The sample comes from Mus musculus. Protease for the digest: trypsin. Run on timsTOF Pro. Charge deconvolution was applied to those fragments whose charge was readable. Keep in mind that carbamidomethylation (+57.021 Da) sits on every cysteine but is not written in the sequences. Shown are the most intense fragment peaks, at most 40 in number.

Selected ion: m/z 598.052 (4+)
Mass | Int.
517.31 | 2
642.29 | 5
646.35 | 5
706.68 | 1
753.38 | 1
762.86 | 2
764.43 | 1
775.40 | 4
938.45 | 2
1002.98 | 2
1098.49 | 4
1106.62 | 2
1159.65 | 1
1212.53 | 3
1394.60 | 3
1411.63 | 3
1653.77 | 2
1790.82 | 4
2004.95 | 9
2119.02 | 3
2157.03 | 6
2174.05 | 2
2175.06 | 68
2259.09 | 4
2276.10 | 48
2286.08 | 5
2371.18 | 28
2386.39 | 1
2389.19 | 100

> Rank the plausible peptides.
1. LTGIK(hib)HELQANCYEEVKDR	0.90

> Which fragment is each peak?
ion	m/z
y4	517.31
y10^2	642.29
y5	646.35
y16^3	706.68
y12^2	762.86
y6	775.40
y7	938.45
y15^2	1002.98
y8	1098.49
b9	1106.62
b10-18	1159.65
y9	1212.53
y11-17	1394.60
y11	1411.63
y14	1790.82
y15	2004.95
y17-18	2157.03
y17	2175.06
y18-17	2259.09
y18	2276.10
prec	2389.19